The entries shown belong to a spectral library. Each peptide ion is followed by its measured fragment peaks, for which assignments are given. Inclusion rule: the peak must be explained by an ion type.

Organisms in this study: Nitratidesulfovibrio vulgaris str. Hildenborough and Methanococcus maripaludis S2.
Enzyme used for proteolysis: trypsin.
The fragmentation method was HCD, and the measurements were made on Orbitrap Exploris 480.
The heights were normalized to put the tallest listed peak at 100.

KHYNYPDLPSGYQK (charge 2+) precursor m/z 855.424
[110.072,26] Imm-H
[129.103,43] y1-H2O
[136.076,15] Imm-Y
[147.113,22] y1
[258.145,16] y2-NH3
[261.122,10] internal-YP
[266.161,36] b2
[275.170,11] y2
[301.129,18] internal-HY
[411.211,12] b3-H2O
[429.226,32] b3
[495.256,11] y4
[526.244,16] b4-NH3
[578.235,13] internal-HYNY
[661.338,14] y6-H2O
[662.317,15] y6-NH3
[679.343,80] y6
[689.308,17] b5-NH3
[706.328,39] b5
[782.861,10] y13-NH3^2+
[791.373,60] y13^2+
[792.427,59] y7
[918.418,21] b7
[1004.506,100] y9
[1031.497,33] b8
[1167.569,20] y10
[1281.614,31] y11
[1444.680,45] y12
Estimated confidence: near certain

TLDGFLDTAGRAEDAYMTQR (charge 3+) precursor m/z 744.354
[101.072,8] Imm-Q
[120.081,10] Imm-F
[136.076,6] Imm-Y
[175.120,8] y1
[187.145,89] a2
[215.140,17] b2
[330.167,7] b3
[516.245,4] b5-H2O
[684.826,4] y12^2+
[735.347,26] y13^2+
[769.369,15] y6
[792.862,27] y14^2+
[849.404,34] y15^2+
[884.392,4] y7
[922.941,10] y16^2+
[951.449,43] y17^2+
[1000.456,11] y18-NH3^2+
[1008.964,100] y18^2+
Estimated confidence: near certain

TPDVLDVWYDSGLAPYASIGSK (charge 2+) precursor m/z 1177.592
[129.102,47] y1-H2O
[136.076,10] Imm-Y
[147.113,8] y1
[171.113,12] a2
[199.109,5] b2
[213.088,8] internal-PD
[291.166,17] y3
[312.156,16] internal-PDV
[314.135,29] b3
[385.210,20] a4
[404.251,9] y4
[413.204,42] b4
[425.242,14] internal-PDVL
[443.218,6] internal-DVLD
[491.285,22] y5
[498.295,9] a5
[508.277,9] b5-H2O
[514.270,7] internal-LDVW
[526.288,17] b5
[540.268,20] internal-PDVLD
[562.322,16] y6
[623.304,11] b6-H2O
[639.338,10] internal-PDVLDV
[641.315,63] b6
[712.391,17] a7
[722.372,19] b7-H2O
[740.384,41] b7
[804.425,5] y8-H2O
[822.438,100] y8
[893.475,36] y9
[898.476,8] a8
[908.450,8] b8-H2O
[926.467,15] b8
[1006.552,8] y10
[1063.583,18] y11
[1089.521,8] b9
[1150.614,28] y12
[1168.580,7] prec-H2O^2+
[1265.640,38] y13
[1428.705,52] y14
[1532.723,5] b14
[1614.788,51] y15
[1713.856,10] y16
[1941.978,5] y18
Estimated confidence: near certain

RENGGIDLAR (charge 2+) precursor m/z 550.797
[112.087,6] Imm-R-NH3
[157.109,7] y1-H2O
[158.093,8] y1-NH3
[175.120,44] y1
[229.131,8] y2-NH3
[246.157,3] y2
[269.126,2] b2-NH3
[286.151,3] b2
[342.214,3] y3-NH3
[359.242,69] y3
[371.679,3] b7^2+
[400.195,2] b3
[428.224,2] b8^2+
[457.246,3] y4-NH3
[474.274,2] y4
[514.240,4] b5
[542.283,100] prec-NH3^2+
[599.333,3] a6
[627.325,6] b6
[701.394,6] y7
[725.325,16] b7-NH3
[742.351,97] b7
[798.417,3] y8-NH3
[815.439,13] y8
[838.406,2] b8-NH3
[855.436,16] b8
[898.479,13] a9
[909.448,3] b9-NH3
[926.473,26] b9
[944.482,18] y9
Estimated confidence: near certain

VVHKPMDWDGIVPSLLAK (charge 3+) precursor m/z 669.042
[110.072,11] Imm-H
[129.103,9] y1-H2O
[147.113,5] y1
[159.092,13] Imm-W
[171.150,21] a2
[199.145,7] b2
[218.151,7] y2
[266.162,12] internal-HK
[280.167,4] internal-PSL-H2O
[298.177,9] internal-PSL
[302.115,4] internal-DW
[314.706,13] y6^2+
[331.235,7] y3
[336.204,14] b3
[344.128,3] internal-PMD
[364.241,4] y7^2+
[404.216,3] b7^2+
[411.262,9] internal-PSLL
[444.319,4] y4
[464.298,9] b4
[482.297,7] internal-PSLLA
[497.254,8] b8^2+
[531.354,6] y5
[554.768,11] b9^2+
[574.272,3] b10-H2O^2+
[583.279,20] b10^2+
[628.405,100] y6
[639.821,12] b11^2+
[645.233,5] internal-PMDWD
[689.357,5] b12^2+
[727.475,43] y7
[807.423,8] b7
[835.454,4] y15^2+
[840.565,5] y8
[897.583,23] y9
[903.988,6] y16^2+
[993.499,3] b8
[1012.609,13] y10
[1108.529,3] b9
[1165.550,14] b10
[1278.631,7] b11
[1377.700,3] b12
[1541.816,4] y14
Estimated confidence: near certain